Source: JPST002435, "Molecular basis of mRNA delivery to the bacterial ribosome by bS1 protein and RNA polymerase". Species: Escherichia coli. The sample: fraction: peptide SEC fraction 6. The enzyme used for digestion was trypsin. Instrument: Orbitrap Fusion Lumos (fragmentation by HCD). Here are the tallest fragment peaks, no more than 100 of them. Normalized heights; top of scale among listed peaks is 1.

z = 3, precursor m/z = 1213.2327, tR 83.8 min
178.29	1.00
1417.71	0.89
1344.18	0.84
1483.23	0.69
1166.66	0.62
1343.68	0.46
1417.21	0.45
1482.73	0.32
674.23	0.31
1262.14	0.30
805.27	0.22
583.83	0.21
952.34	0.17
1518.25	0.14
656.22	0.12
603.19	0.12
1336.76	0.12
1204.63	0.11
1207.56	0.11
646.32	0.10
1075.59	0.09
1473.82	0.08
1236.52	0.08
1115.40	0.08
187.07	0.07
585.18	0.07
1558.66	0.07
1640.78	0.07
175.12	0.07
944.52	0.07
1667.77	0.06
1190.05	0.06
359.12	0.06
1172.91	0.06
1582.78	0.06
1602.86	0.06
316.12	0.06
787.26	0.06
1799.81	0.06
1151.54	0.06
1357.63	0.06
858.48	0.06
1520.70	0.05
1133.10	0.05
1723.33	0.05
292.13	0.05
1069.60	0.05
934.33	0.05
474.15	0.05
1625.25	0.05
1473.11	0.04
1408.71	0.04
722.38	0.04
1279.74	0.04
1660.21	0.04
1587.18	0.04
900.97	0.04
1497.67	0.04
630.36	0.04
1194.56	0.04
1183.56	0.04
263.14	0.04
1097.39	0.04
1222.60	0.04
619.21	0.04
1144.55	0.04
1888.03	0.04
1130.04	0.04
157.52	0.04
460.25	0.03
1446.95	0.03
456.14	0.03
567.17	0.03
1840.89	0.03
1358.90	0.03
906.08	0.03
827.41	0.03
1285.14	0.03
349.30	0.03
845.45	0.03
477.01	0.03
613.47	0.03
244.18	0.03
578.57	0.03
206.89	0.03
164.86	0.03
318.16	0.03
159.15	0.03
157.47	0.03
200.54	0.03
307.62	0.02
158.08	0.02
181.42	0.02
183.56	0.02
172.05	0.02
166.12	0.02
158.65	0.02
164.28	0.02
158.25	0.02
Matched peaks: 175.12 (y1 +R); 460.25 (y4 +GID); 630.36 (y6 +GI); 1069.60 (y11); 1166.66 (y12 +P); 583.83 (y12²⁺); 1279.74 (y13 +L); 1336.76 (y14 +G); 1473.82 (y15 +H); 1602.86 (y16 +E); 858.48 (y17²⁺ +L); 1888.03 (y19 +TA); 944.52 (y19²⁺); 1075.59 (y21²⁺ +YV); 1133.10 (y22²⁺ +D); 1204.63 (y23²⁺ +E[Methyl]); 1262.14 (y24²⁺ +D); 1343.68 (y25²⁺ +Y); 1417.21 (y26²⁺ +F); 1482.73 (y27²⁺ +M); 1518.25 (y28²⁺ +A); 1582.78 (y29²⁺ +E); 187.07 (b2 +DA); 359.12 (b4 +GD); 474.15 (b5 +D); 603.19 (b6 +E); 674.23 (b7 +A); 805.27 (b8 +M); 952.34 (b9 +F); 1115.40 (b10 +Y); 1236.52 (b22²⁺); 1408.71 (y26-NH3²⁺); 456.14 (b5-H2O); 585.18 (b6-H2O); 656.22 (b7-H2O); 787.26 (b8-H2O); 934.33 (b9-H2O); 1097.39 (b10-H2O); 1207.56 (p-NH3³⁺); 263.14 (internal YV); 316.12 (internal DEA); 1344.18 (y25²⁺ iso1); 1417.71 (y26²⁺ iso1); 1483.23 (y27²⁺ iso1)
Likeliest peptide: DAGDDEAMFYDE[Methyl]DYVTALEHGLPPTAGLGIGIDR
Certainty: 85%
Elemental formula: C159H237N39O57S
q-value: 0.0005
Precursor neutral mass: 3636.676 Da